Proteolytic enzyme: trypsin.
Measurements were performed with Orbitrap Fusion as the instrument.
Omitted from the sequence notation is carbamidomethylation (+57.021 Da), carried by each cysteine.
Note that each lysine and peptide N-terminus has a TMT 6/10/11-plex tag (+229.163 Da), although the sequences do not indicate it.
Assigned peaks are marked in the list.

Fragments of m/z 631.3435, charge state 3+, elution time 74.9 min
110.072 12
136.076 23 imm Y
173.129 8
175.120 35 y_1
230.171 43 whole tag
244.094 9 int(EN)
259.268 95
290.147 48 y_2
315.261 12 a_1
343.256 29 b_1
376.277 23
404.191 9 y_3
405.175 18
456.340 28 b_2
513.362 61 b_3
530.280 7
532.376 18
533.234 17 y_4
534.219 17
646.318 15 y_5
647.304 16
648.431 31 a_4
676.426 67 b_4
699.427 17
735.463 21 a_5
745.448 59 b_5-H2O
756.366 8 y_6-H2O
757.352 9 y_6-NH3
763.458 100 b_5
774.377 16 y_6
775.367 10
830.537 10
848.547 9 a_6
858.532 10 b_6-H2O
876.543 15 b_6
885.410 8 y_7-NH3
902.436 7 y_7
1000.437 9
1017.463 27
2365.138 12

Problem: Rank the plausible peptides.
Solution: LLGYSINQQIENDR [0.99]

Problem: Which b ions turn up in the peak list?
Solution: b1, b2, b3, b4, b5 and b6.

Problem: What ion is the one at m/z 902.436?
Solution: The ion y_7 accounts for m/z 902.436: the last 7 residues (QQIENDR), charge 1+.

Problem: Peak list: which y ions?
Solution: y1, y2, y3, y4, y5, y6 and y7.